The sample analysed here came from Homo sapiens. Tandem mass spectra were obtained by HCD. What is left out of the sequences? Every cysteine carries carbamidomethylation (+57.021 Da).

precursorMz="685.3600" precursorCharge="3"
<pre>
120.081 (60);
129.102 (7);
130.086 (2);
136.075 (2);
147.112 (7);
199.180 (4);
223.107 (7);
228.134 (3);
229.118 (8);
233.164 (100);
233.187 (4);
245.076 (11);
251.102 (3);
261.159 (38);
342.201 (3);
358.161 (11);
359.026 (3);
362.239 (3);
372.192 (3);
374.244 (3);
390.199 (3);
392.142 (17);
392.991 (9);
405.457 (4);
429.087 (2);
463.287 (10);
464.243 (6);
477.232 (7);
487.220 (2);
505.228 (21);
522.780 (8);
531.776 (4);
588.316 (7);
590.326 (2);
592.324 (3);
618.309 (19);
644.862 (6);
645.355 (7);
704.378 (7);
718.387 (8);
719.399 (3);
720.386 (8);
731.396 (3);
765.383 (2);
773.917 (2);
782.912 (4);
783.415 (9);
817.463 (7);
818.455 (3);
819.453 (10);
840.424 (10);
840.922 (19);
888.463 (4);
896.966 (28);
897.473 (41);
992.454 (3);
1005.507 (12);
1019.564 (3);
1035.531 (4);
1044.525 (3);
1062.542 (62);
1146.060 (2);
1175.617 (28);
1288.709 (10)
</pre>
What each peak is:
147.112	y1
362.239	y3
463.287	y4
592.324	y5
720.386	y6
819.453	y7
1005.507	y9
1062.542	y10
531.776	y10^2
1175.617	y11
588.316	y11^2
1288.709	y12
644.862	y12^2
718.387	y13^2
782.912	y14^2
840.424	y15^2
896.966	y16^2
261.159	b2
374.244	b3
618.309	b5
765.383	b6
129.102	y1-18
130.086	y1-17
1044.525	y10-18
773.917	y14-18^2
888.463	y16-17^2
233.164	a2
228.134	internal VQ
229.118	internal LD
245.076	internal DE
342.201	internal ILD
358.161	internal LDE
372.192	internal EFL-18
390.199	internal EFL
392.142	internal DEF
505.228	internal LDEF
120.081	imm. F
783.415	y14^2 isotope
840.922	y15^2 isotope
897.473	y16^2 isotope
Assignment: FILDEFLLGGEVQETSKK picked at isotope +1
Chance of being right: 90%
Could also be: none found
Modifications: none | Molecular formula: C94H149N21O30 | Monoisotopic mass: 2052.0779 Da | Intensity explained: 85% | Backbone bonds with an ion: 14 of 17 | From protein: AP-1 complex subunit sigma-2 (AP1S2, P56377) | Organism: Homo sapiens | Observed mass: 2053.058 Da (M+1 peak) | Residues the ladder does not order: F1-I2, G10-E11, S16-K17